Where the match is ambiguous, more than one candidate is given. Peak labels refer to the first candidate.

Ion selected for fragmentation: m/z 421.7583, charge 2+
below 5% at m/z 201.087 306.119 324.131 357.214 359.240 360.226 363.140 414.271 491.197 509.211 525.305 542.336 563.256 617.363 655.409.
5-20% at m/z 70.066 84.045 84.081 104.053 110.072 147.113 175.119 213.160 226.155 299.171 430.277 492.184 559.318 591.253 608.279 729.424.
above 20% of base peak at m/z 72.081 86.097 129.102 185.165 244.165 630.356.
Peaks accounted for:
* 72.081 = imm. V
* 84.045 = imm. E-18
* 86.097 = imm. L/I
* 175.119 = y1
* 185.165 = a2
* 201.087 = internal AE
* 213.160 = b2
* 359.240 = y3
* 430.277 = y4
* 559.318 = y5
* 630.356 = y6
* 729.424 = y7
Peptide matches: {"IVAEAIAR": 0.99}
Modifications: none
Theoretical neutral mass: 841.5022 Da
Intensity explained: 57%
Bond coverage: 6 of 7
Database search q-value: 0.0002
Probably mixed in: QGHGEVLQGIPK (3+, m/z 421.57): y1 147.113, y2 244.165, y4 414.271, b5 509.211, b6 608.279, y6 655.409

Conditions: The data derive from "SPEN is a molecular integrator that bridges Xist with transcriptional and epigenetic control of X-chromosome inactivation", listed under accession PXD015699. The biological material was derived from Mus musculus. Sample conditions: material: nuclear extract; extract: GFP-trap immunoprecipitate. Digestion protease: trypsin. MS2 spectra: HCD, acquired on Q Exactive HF-X.